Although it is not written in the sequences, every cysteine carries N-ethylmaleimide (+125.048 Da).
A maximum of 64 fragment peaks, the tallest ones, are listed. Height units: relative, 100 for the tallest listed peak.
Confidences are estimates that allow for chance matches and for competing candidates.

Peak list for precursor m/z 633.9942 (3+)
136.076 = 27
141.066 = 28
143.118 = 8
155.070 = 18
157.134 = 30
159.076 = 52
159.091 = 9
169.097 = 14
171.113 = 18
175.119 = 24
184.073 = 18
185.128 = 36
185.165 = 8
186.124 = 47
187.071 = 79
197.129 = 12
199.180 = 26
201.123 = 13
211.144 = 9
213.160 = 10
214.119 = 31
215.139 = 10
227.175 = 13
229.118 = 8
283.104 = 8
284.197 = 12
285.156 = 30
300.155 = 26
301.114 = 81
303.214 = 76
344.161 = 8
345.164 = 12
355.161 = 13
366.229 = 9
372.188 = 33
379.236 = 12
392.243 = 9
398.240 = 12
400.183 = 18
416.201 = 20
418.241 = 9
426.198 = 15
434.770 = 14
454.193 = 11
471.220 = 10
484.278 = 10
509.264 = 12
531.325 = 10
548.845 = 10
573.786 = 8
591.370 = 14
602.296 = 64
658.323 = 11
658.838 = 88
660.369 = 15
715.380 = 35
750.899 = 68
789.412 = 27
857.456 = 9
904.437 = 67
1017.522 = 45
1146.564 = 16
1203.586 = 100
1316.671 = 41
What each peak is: y1 +R 175.119; y2 +K 303.214; y3 +D 418.241; y4 +L 531.325; y5 +E 660.369; y6 +E 789.412; y7 +D 904.437; y8 +I 1017.522; y8^2 509.264; y9 +E 1146.564; y9^2 573.786; y10 +G 1203.586; y10^2 602.296; y11 +I 1316.671; y11^2 658.838; y12^2 +I 715.380; y13^2 +A 750.899; y15^2 +NV 857.456; b2 +GE 187.071; b3 +N 301.114; b4 +V 400.183; b5 +A 471.220; b3-H2O 283.104; b5-NH3 454.193; a2 159.076; a4 372.188; VA-CO internal 143.118; AI-CO internal 157.134; VA internal 171.113; AI internal 185.128; NV-CO internal 186.124; II-CO internal 199.180; ID-CO internal 201.123; NV internal 214.119; II internal 227.175; ID internal 229.118; VAI internal 284.197; NVA internal 285.156; IGE internal 300.155; NVAI internal 398.240
Best candidate: GENVAIIGEIDEELDKR, 99%
Mods: none | Explained intensity: 80% | Bonds covered: 15 of 16 | From protein: U6 snRNA-associated Sm-like protein LSm8 (lsm-8, Q95XD4) | Observed mass: 1898.961 Da | Order not fixed by the main ion series: G1-E2

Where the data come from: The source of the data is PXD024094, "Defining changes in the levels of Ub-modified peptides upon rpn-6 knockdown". The analysed material came from Caenorhabditis elegans. Recorded for this sample: material: whole worms; genotype: wild type; time: day 5 of adulthood; extract: diGly (K-ε-GG) peptide enrichment; treatment: vector RNAi (control). Enzyme used for proteolysis: trypsin. Precursors were fragmented using HCD; instrument: Q Exactive HF.